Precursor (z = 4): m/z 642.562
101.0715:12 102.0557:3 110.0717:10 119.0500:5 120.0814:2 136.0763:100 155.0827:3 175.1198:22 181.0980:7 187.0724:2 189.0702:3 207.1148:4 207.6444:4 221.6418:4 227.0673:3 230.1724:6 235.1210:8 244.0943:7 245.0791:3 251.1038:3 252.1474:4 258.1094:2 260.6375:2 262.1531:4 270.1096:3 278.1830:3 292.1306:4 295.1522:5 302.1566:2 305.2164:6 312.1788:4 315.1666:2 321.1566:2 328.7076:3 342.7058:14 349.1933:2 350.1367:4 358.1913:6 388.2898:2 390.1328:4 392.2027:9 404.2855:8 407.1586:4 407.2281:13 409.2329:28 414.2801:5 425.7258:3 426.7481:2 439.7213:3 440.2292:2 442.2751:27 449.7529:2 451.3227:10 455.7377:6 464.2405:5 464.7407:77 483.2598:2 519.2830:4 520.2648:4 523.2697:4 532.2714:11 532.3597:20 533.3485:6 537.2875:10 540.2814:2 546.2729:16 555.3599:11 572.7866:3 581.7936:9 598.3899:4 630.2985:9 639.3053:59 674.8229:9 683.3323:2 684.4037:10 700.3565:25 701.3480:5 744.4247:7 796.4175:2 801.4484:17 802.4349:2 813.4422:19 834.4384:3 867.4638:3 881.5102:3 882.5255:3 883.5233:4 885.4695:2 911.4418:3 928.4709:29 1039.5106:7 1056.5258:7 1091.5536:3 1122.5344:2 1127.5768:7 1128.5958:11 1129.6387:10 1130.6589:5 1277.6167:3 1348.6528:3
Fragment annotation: 101.0715 -> Q immonium, 102.0557 -> E immonium, 110.0717 -> H immonium, 136.0763 -> Y immonium, 175.1198 -> y1, 187.0724 -> internal-AD, 221.6418 -> b1^2, 227.0673 -> internal-ED-18, 235.1210 -> internal-PH, 244.0943 -> internal-QD, 245.0791 -> internal-ED, 258.1094 -> internal-ADA, 260.6375 -> y4-17^2, 278.1830 -> b2^2, 292.1306 -> internal-YQ, 295.1522 -> y2-17, 305.2164 -> tag ion, 312.1788 -> y2, 342.7058 -> b3^2, 350.1367 -> internal-DYA, 392.2027 -> y3-17, 407.1586 -> internal-YQD, 407.2281 -> b4^2, 409.2329 -> y3, 414.2801 -> a1, 442.2751 -> b1, 455.7377 -> b5-18^2, 464.7407 -> b5^2, 519.2830 -> y4-18, 520.2648 -> y4-17, 537.2875 -> y4, 546.2729 -> b6^2, 555.3599 -> b2, 572.7866 -> b7-18^2, 581.7936 -> b7^2, 630.2985 -> b8-18^2, 639.3053 -> b8^2, 674.8229 -> b9^2, 683.3323 -> y5-17, 684.4037 -> b3, 700.3565 -> y5, 796.4175 -> y6-17, 813.4422 -> b4, 911.4418 -> y7-17, 928.4709 -> b5, 1039.5106 -> y8-17, 1056.5258 -> y8, 1277.6167 -> b8, 1348.6528 -> b9
Ranking: {"[+304.2071]-HLEEDYADAYQDLYQPHR": 0.99}
PTMs: a TMTpro tag on the N-terminus
Theoretical neutral mass: 2566.2049 Da
Explained intensity: 72%
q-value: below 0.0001
From protein: Voltage-dependent L-type calcium channel subunit beta-3 (Cacnb3, P54285)
Organism: Mus musculus
Order not fixed by the main ion series: Q11-L13

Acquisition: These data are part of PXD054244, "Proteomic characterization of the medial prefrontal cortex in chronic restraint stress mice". Sample from Mus musculus. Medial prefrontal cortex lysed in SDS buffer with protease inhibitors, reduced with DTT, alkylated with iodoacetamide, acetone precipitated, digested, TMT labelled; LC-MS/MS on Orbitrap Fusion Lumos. The sample: material: medial prefrontal cortex. The proteins underwent trypsin digestion. Measured on Orbitrap Fusion Lumos.